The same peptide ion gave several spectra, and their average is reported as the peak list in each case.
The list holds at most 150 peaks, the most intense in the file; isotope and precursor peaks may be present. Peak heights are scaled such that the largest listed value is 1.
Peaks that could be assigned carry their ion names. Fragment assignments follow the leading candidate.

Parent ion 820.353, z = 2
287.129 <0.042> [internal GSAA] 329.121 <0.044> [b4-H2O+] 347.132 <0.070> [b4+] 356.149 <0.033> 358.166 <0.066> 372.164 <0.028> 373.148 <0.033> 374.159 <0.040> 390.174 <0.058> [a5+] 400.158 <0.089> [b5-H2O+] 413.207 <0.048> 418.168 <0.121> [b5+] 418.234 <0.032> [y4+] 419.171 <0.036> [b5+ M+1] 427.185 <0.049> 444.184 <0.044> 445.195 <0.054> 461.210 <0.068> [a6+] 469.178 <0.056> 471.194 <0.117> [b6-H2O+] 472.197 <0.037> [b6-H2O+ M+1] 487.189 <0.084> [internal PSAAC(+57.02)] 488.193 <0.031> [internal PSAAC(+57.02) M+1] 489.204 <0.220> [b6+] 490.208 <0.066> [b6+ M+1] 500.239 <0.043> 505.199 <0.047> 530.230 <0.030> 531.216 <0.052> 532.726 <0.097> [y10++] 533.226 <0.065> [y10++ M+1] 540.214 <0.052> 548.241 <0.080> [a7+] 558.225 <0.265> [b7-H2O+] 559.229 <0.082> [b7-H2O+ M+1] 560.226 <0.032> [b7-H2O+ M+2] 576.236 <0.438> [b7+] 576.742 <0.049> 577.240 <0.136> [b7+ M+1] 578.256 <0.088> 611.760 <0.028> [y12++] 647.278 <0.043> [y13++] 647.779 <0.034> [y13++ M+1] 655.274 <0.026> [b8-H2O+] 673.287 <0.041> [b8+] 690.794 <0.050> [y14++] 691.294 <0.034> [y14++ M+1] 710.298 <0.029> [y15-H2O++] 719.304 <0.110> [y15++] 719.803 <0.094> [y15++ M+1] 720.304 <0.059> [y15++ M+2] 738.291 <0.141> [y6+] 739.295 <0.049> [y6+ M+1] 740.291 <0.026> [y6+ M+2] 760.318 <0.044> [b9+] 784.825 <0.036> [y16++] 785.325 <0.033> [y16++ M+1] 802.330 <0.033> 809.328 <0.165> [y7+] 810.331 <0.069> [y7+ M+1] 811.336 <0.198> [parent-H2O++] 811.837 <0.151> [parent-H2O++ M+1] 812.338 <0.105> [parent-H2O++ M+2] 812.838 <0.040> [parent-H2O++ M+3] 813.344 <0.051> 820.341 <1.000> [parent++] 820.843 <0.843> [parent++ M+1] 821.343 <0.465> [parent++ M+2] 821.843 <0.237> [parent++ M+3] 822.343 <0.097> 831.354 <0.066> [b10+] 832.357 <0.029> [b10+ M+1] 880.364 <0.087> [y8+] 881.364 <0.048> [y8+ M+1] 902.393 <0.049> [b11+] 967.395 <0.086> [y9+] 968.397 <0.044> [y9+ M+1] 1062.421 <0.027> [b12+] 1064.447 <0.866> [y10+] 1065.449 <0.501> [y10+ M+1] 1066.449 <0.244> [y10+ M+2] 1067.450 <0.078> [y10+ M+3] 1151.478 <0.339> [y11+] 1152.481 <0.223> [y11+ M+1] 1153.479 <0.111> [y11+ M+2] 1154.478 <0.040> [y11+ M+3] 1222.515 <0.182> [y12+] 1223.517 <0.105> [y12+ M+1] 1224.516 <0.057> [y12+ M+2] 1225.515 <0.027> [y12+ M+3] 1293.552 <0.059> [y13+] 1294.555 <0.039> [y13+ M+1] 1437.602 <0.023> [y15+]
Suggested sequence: AMGSAASPSAAC(+57.02)C(+57.02)SGVR
Posterior probability: 99%
Modifications: carbamidomethylation on C12 and carbamidomethylation on C13 | Chemical formula: C62H106N22O24S3 | Monoisotopic mass: 1638.6912 Da | Stretches of unproven order: S14-R17

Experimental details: Sample: Zea mays. The data were collected using CID fragmentation.